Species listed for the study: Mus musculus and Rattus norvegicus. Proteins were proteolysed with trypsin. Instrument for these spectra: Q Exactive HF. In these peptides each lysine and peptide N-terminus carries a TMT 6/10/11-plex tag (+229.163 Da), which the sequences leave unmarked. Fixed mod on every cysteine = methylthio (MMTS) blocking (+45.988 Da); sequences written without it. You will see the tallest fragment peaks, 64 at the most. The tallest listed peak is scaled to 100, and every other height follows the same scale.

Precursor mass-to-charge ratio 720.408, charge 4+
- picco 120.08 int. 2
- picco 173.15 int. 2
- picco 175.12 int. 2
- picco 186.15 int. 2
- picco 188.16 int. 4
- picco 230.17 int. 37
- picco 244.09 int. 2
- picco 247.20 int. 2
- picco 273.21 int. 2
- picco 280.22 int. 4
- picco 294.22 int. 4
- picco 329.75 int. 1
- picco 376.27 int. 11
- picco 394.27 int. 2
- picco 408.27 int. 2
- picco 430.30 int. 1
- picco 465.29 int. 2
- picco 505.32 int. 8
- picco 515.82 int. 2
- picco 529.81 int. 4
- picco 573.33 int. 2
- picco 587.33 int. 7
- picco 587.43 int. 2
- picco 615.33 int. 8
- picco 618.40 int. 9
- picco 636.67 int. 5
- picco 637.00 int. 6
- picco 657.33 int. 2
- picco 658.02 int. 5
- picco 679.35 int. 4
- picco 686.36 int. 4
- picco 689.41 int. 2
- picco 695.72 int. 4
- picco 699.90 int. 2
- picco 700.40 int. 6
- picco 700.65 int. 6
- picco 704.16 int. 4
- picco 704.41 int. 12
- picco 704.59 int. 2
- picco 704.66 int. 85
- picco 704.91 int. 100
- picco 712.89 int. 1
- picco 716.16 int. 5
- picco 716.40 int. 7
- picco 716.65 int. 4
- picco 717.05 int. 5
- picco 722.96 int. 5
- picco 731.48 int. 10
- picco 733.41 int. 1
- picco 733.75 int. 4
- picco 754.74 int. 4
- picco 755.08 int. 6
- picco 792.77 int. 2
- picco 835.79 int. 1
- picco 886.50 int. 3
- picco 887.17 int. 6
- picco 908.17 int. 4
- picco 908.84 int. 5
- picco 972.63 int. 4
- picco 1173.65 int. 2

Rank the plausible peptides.
KVENEDM(ox)NKDQILLEK
Confidence: 0.99

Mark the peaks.
230.17 = cleaved tag, 294.22 = b1^2, 376.27 = y1, 408.27 = b3^2, 465.29 = b4^2, 505.32 = y2, 529.81 = b5^2, 587.33 = b6^2, 587.43 = b1, 618.40 = y3, 704.41 = precursor-CH4SO^4, 716.16 = precursor-NH3^4, 722.96 = y8^2, 731.48 = y4, 972.63 = y6, 1173.65 = b6

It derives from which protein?
Septin-2 (Septin2, P42208, Mus musculus), residues 310 to 325 (not unique: other genes encoding it, 2).

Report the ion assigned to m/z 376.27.
m/z 376.27 is y1: the last residue (K), charge 1+.

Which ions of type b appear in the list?
b1, b3, b4, b5 and b6.